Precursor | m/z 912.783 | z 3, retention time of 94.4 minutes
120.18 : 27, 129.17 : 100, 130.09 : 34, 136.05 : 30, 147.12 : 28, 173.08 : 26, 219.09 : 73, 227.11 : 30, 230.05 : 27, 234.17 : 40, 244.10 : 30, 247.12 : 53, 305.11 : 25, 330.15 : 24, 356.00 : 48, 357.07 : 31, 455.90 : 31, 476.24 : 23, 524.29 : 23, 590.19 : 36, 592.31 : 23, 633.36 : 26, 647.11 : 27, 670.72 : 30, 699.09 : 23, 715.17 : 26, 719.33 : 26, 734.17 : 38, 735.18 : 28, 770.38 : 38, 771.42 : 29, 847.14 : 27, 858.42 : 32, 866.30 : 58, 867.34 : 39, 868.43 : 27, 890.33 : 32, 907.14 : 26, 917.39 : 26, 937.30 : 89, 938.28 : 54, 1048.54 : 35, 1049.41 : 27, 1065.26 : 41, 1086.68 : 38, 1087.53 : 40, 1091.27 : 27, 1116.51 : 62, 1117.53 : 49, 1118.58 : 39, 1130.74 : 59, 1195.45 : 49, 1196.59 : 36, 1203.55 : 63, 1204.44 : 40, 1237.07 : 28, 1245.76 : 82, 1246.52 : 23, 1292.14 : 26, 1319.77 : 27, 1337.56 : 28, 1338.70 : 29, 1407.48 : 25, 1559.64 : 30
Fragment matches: 147.12: y1; 234.17: y2; 476.24: y4; 590.19: y5; 719.33: y6; 866.30: y7; 937.30: y8; 1065.26: y9; 1087.53: y19++; 1130.74: y20++; 1245.76: y22++; 247.12: b2; 1116.51: b10; 1203.55: b11; 715.17: b13++; 219.09: a2; 330.15: y3-NH3 or b3-H2O; 1195.45: b21++ or y21++; 1237.07: y22-NH3++ or y22-H2O++; 907.14: precursor-H2O+++; 120.18: immonium F; 867.34: y7 13C; 938.28: y8 13C; 1117.53: b10 13C; 1204.44: b11 13C
Top hit: VFTESPDRIASPEEIQAFENELSK
Confidence: 99%
Formula: C120H186N30O43
Monoisotopic mass: 2735.3290 Da
Bond coverage: 14 of 23
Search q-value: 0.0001
Protein's organism: Xenopus laevis

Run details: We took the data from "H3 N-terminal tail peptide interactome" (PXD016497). The sample was sourced from Xenopus laevis. Conditions of this sample: material: egg extract; extract: biotinylated H3.3 N-terminal tail peptide pull-down, streptavidin beads. Protease: trypsin. Instrument: Orbitrap Fusion; fragmentation: HCD. Fragment tolerance: 0.5 m/z.